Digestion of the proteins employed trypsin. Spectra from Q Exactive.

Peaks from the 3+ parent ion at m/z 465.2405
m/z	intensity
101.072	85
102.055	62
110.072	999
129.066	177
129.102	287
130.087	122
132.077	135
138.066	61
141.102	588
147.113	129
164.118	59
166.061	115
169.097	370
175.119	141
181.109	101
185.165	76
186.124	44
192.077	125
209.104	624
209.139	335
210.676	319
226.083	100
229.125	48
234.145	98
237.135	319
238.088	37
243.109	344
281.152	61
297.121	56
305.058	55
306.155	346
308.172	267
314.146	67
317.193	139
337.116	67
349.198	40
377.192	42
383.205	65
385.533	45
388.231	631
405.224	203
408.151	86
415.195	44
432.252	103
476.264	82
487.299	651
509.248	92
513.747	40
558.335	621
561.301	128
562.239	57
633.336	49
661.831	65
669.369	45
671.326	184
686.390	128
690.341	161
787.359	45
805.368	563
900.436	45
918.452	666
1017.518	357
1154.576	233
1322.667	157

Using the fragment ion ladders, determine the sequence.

The precursor is at m/z 465.2405, its charge is 3+, and its neutral mass is 1392.700 Da.

Reading the y ions from the C-terminus, with water plus a proton (19.018) as the start:
y1 147.113: +128.095 = K
y3 432.252: +285.139 = perhaps E + R, or V + W (order unknown)
y4 561.301: +129.049 = E
y5 690.341: +129.040 = E
y6 805.368: +115.027 = D
y7 918.452: +113.084 = L/I
y8 1017.518: +99.066 = V
y9 1154.576: +137.058 = H
y11 1322.667: +168.091 = perhaps A + P (order unknown)
Step from the last y ion to MH+: 71.04 = A

Reading from the N-terminal end, the b series starts at a proton (1.007):
b2 169.097: +168.090 = perhaps A + P (order unknown)
b4 377.192: +208.095 = perhaps A + H (order unknown)
b5 476.264: +99.072 = V

From b 169.097, y 1322.667 and the neutral mass: 97.05 = P
From b 169.097, y 1154.576 and the neutral mass: 71.04 = A

These singly charged ions give only part of the sequence: APAHVLDEE[285.139]K. Each L may be isoleucine.

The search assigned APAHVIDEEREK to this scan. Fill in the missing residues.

285.139: RE, 285.144 by calculation
The peptide's calculated mass is 1392.700 Da.

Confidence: firm
Marked peaks:
110.07 → immonium H
918.45 → y7
141.10 → a2
805.37 → y6
169.10 → b2
1017.52 → y8
306.16 → int PAH
129.10 → y1-H2O
308.17 → int AHV
1154.58 → y9
405.22 → int PAHV
690.34 → y5
1322.67 → y11
147.11 → y1
561.30 → y4
130.09 → y1-NH3
432.25 → y3
476.26 → b5
661.83 → y11++
102.06 → immonium E
281.15 → y4++
633.34 → int PAHVID
787.36 → y6-H2O
385.53 → y9+++
900.44 → y7-H2O
415.20 → int EER
377.19 → b4
349.20 → a4